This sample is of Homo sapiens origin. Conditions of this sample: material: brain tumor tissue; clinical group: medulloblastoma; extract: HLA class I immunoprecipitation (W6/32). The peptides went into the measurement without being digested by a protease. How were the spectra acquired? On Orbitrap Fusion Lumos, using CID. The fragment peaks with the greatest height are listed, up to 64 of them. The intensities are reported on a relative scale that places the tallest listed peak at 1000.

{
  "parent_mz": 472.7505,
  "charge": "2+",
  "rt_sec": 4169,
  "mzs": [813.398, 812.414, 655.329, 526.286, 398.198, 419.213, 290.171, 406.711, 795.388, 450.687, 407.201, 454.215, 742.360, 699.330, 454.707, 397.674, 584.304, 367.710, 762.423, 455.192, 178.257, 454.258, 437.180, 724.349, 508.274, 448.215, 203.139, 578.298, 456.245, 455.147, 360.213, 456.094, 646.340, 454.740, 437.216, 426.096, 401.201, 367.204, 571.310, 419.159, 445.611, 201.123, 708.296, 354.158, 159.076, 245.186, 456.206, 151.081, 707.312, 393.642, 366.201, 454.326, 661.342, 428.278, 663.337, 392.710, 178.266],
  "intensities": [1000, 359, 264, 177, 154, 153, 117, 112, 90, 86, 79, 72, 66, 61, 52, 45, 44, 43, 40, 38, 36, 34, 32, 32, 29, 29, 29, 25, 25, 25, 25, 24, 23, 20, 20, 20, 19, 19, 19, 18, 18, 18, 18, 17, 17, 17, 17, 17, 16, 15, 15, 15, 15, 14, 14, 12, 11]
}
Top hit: PVSELESAL
Chance of being right: 0.85
Mods: none
Ion assignments: [(203.14, "y2"), (290.17, "y3"), (419.21, "y4"), (661.34, "y6"), (526.29, "b5"), (655.33, "b6"), (742.36, "b7"), (813.40, "b8"), (401.20, "y4-H2O"), (508.27, "b5-H2O"), (724.35, "b7-H2O"), (795.39, "b8-H2O"), (159.08, "internal SA")]